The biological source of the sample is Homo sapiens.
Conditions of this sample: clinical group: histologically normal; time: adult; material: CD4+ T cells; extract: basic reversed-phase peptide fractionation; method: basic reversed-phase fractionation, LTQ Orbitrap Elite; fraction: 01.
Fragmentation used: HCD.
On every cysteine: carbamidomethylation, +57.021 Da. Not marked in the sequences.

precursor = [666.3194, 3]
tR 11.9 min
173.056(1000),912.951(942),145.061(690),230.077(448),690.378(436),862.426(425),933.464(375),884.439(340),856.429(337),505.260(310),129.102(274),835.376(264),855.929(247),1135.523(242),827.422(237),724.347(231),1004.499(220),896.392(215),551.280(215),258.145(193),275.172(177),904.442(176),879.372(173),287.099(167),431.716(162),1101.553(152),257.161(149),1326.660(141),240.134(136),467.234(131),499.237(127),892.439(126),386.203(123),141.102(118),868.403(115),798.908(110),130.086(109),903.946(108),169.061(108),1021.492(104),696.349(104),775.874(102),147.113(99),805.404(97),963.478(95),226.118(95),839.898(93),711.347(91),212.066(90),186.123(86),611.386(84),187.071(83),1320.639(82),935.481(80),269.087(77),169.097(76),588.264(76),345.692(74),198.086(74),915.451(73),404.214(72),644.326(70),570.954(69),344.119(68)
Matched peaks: 147.113 y1; 275.172 y2; 404.214 y3; 505.260 y4; 690.378 y6; 345.692 y6++; 805.404 y7; 862.426 y8; 431.716 y8++; 933.464 y9; 467.234 y9++; 1004.499 y10; 1101.553 y11; 551.280 y11++; 1326.660 y14; 798.908 y17++; 827.422 y18++; 855.929 y19++; 570.954 y19+++; 884.439 y20++; 912.951 y21++; 173.056 b1; 230.077 b2; 287.099 b3; 344.119 b4; 896.392 b11; 1135.523 b14; 129.102 y1-H2O; 130.086 y1-NH3; 257.161 y2-H2O; 258.145 y2-NH3; 386.203 y3-H2O; 915.451 y9-H2O; 903.946 y21-H2O++; 904.442 y21-NH3++; 212.066 b2-H2O; 269.087 b3-H2O; 879.372 b11-NH3; 588.264 b15-NH3++; 145.061 a1; 868.403 a11; 141.102 int(AP-CO); 169.097 int(AP); 186.123 int(GK); 226.118 int(PGA); 240.134 int(APA); 856.429 y19++ 13C
Putative peptide: (carb)-EGGGGGGRPGAPAAGDGKTEQK 99%
PTMs: carbamylation on the N-terminus
Monoisotopic mass: 1995.9358 Da
Mass error: +0.3 ppm
From protein: Heterogeneous nuclear ribonucleoprotein U (HNRNPU, Q00839)
Residues: 217-238
Species: Homo sapiens
Neutral mass: 1995.936 Da